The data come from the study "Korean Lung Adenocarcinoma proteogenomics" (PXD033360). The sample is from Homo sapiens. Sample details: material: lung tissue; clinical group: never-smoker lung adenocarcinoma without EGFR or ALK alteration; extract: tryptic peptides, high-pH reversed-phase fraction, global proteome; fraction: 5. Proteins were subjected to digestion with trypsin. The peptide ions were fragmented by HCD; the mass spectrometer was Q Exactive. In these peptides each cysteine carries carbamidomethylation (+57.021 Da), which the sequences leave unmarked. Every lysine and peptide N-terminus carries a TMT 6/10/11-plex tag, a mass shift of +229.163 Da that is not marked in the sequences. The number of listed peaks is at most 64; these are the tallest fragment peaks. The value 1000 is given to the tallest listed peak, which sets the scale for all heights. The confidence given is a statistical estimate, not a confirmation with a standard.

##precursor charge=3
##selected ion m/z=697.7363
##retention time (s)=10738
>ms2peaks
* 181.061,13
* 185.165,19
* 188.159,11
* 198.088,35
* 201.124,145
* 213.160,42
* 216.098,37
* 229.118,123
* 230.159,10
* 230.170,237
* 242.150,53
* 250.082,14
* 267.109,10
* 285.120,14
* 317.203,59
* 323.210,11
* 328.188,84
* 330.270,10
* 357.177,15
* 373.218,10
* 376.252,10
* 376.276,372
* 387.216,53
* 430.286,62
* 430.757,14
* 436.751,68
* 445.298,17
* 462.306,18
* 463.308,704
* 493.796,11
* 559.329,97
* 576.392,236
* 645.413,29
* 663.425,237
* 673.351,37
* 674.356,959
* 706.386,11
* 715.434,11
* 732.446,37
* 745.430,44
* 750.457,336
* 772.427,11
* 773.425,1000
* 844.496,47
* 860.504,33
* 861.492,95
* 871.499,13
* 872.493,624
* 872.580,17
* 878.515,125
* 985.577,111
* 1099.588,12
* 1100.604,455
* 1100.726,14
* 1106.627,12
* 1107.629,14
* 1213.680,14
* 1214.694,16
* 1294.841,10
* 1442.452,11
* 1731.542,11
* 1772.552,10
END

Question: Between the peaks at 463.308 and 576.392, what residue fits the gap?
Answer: They sit 113.084 apart, and that matches leucine or isoleucine (L/I) (residue mass 113.084).

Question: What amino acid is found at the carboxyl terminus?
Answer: K, lysine.

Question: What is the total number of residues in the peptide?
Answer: Residue count: 15.

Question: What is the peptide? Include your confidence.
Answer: SLEDVVIDIQSSLSK
Posterior probability: 99%
Other contenders: none close

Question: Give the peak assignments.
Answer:
185.165  int VI-CO
198.088  int QS-H2O
201.124  int SL
213.160  int VI
216.098  int QS
229.118  int ID
230.170  tag ion
242.150  int IQ
317.203  b1
323.210  y4-H2O^2
328.188  int VID
357.177  int DIQ
376.276  y1
430.286  b2
430.757  y6-H2O^2
445.298  y2-H2O
463.308  y2
559.329  b3
576.392  y3
645.413  y4-H2O
663.425  y4
674.356  b4
732.446  y5-H2O
745.430  a5
750.457  y5
773.425  b5
844.496  a6
860.504  y6-H2O
861.492  y6-NH3
872.493  b6
878.515  y6
985.577  b7
1100.604  b8
1106.627  y8
1107.629  y8+i
1213.680  b9

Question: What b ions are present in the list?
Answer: b1, b2, b3, b4, b5, b6, b7, b8 and b9.

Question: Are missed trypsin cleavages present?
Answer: No missed sites.

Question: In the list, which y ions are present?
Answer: y1, y2, y3, y4, y5, y6 and y8.